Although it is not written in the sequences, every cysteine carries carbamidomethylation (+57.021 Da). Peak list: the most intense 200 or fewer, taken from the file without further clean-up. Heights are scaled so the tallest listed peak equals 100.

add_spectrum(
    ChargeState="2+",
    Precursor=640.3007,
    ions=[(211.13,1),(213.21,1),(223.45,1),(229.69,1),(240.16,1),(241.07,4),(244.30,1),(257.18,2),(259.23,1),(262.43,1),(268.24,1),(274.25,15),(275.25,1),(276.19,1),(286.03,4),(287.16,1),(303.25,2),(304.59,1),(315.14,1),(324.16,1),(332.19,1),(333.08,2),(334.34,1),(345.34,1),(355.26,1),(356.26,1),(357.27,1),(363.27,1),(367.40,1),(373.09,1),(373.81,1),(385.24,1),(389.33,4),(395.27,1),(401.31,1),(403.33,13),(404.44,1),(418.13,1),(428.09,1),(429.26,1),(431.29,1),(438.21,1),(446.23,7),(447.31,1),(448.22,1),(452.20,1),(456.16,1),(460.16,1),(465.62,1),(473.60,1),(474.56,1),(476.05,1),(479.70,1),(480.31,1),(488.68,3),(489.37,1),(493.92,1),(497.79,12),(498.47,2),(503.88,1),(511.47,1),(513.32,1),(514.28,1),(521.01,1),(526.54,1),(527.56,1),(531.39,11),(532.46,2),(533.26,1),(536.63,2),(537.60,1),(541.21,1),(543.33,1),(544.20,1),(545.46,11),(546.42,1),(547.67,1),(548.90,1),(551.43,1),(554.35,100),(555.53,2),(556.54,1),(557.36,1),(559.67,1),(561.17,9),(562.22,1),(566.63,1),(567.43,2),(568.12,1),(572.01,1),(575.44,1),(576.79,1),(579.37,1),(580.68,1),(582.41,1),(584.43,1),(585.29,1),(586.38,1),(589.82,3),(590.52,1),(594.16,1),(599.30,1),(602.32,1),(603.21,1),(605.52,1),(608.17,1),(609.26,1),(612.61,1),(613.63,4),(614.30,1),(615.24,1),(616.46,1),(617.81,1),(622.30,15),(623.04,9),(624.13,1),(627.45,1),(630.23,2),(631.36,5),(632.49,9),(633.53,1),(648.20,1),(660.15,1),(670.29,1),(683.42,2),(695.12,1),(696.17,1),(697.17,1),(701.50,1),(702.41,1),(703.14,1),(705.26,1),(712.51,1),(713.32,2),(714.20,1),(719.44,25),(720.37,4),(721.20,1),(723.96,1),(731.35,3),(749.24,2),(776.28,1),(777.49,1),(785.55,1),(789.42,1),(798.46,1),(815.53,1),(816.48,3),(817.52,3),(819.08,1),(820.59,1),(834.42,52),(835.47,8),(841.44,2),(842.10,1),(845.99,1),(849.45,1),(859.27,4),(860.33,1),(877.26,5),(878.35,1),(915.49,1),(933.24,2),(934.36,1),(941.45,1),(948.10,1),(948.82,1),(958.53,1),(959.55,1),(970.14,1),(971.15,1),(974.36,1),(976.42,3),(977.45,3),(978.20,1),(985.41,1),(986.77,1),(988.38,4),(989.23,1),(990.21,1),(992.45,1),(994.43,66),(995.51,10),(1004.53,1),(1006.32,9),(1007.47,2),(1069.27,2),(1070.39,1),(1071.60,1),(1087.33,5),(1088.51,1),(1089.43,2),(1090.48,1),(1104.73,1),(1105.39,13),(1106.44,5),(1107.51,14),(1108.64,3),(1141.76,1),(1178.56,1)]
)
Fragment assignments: y2 = 274.25, y3 = 403.33, y4 = 531.39, y5 = 632.49, y6 = 719.44, y7 = 834.42, y8 = 994.43, y8^2+ = 497.79, y9 = 1107.51, y9^2+ = 554.35, y10^2+ = 589.82, b3 = 286.03, b4 = 446.23, b5 = 561.17, b8 = 877.26, b9 = 1006.32, b10 = 1105.39, y7-18 = 816.48, y8-18 = 976.42, y9-18^2+ = 545.46, b6-18 = 630.23, b7-18 = 731.35, b8-18 = 859.27, b9-18 = 988.38, y3 isotope = 404.44, b4 isotope = 447.31, y4 isotope = 532.46, b5 isotope = 562.22, y5 isotope = 633.53, y6 isotope = 720.37, y7 isotope = 835.47, b8-18 isotope = 860.33, b8 isotope = 878.35, b9-18 isotope = 989.23, y8 isotope = 995.51, b9 isotope = 1007.47, b10 isotope = 1106.44, y9 isotope = 1108.64
Ranked matches:
* TALCDSTQEVR, probability 99%
Error: -0.4 ppm
Bonds covered: 10 of 10
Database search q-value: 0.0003
Measured neutral mass: 1278.587 Da

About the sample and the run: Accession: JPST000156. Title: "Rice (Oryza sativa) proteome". Sample species: Oryza sativa. Recorded for this sample: material: undifferentiated cultured cells; extract: tryptic digest. Proteins were cut into peptides with trypsin. The data come from LTQ Orbitrap. Fragment masses are of low resolution, good to about 0.5 m/z.